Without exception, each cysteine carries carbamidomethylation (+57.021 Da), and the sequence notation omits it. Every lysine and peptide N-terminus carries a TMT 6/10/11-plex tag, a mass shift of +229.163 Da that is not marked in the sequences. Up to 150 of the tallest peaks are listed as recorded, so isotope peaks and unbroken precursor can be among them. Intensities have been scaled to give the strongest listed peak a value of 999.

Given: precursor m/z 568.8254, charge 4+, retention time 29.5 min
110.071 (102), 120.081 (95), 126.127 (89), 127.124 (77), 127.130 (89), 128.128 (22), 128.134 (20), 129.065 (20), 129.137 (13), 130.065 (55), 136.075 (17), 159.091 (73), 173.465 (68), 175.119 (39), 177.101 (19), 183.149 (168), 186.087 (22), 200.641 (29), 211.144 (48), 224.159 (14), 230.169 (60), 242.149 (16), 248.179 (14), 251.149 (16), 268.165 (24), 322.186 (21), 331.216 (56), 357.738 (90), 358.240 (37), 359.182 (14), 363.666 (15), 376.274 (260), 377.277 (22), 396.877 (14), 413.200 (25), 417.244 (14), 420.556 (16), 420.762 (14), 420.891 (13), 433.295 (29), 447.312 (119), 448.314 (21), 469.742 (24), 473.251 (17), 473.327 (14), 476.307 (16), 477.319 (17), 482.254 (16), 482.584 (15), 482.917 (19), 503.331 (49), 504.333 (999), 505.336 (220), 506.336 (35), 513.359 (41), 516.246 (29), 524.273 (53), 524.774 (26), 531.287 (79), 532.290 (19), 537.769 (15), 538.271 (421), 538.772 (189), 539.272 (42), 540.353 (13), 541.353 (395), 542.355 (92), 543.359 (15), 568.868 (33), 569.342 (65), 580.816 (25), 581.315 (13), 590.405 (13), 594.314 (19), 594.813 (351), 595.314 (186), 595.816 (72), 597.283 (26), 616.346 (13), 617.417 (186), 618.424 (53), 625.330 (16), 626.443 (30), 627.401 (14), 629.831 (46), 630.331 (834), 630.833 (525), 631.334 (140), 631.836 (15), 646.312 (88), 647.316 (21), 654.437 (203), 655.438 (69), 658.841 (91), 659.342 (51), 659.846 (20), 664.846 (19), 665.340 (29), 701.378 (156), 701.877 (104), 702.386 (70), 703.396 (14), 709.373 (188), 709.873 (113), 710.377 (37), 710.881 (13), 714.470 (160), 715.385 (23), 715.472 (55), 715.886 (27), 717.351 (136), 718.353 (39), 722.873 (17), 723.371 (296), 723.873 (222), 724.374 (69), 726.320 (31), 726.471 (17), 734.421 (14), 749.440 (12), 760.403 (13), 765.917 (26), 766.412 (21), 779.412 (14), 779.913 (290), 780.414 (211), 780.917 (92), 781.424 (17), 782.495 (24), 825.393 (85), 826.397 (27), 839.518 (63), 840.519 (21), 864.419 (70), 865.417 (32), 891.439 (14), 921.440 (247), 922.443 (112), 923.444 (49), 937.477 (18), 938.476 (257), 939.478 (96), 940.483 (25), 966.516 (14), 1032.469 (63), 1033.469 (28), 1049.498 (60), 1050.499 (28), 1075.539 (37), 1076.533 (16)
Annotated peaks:
504.333 → y3+
630.331 → b9++
630.833 → b9++ isotope
538.271 → b7++
594.813 → b8++
723.371 → b10++
779.913 → b11++
376.274 → y1+
938.476 → b6+
723.873 → b10++ isotope
505.336 → y3+ isotope
780.414 → b11++ isotope
538.772 → b7++ isotope
617.417 → y4+
595.314 → b8++ isotope
183.149 → int. LP-CO
714.470 → y5+
631.334 → b9++ 2nd isotope
447.312 → y2+
110.071 → immonium H
939.478 → b6+ isotope
780.917 → b11++ 2nd isotope
357.738 → y5++
127.130 → reporter ion
126.127 → reporter ion
825.393 → b5+
127.124 → reporter ion
159.091 → immonium W
595.816 → b8++ 2nd isotope
724.374 → b10++ 2nd isotope
230.169 → tag ion
715.472 → y5+ isotope
618.424 → y4+ isotope
211.144 → int. LP
539.272 → b7++ 2nd isotope
1075.539 → b7+
358.240 → y5++ isotope
506.336 → y3+ 2nd isotope
726.320 → b4+
826.397 → b5+ isotope
597.283 → b3+
940.483 → b6+ 2nd isotope
413.200 → b5++
268.165 → int. PIG
469.742 → b6++
128.128 → reporter ion
377.277 → y1+ isotope
322.186 → int. HLA
448.314 → y2+ isotope
128.134 → reporter ion
129.065 → int. GA
781.424 → b11++ 3rd isotope
420.556 → b9+++
482.254 → b2+
1076.533 → b7+ isotope
242.149 → int. IGA
251.149 → int. LH
631.836 → b9++ 3rd isotope
363.666 → b4++
359.182 → b7+++
224.159 → y2++
396.877 → b8+++
129.137 → reporter ion
420.891 → b9+++ isotope
Putative peptide: HDDEVLHLAWLPIGAK
Reliability: very high
Runners-up: none found
Modifications: only the fixed ones; Chemical formula: C100[13C]8H168N24[15N]2O27; Monoisotopic mass: 2271.2781 Da; Precursor error: -2.5 ppm; Intensity explained: 65%; Bond coverage: 14 of 15; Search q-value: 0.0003; Protein's organism: Chaetomium thermophilum; Neutral mass: 2271.272 Da; Residues whose order the peaks leave open: H1-D2

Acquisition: Material from Thermochaetoides thermophila was analysed. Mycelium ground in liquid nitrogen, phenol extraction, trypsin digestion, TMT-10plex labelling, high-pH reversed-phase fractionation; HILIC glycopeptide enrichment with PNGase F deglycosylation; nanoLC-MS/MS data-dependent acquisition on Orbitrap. The digestion used trypsin. Data were collected with HCD fragmentation on Q Exactive Plus.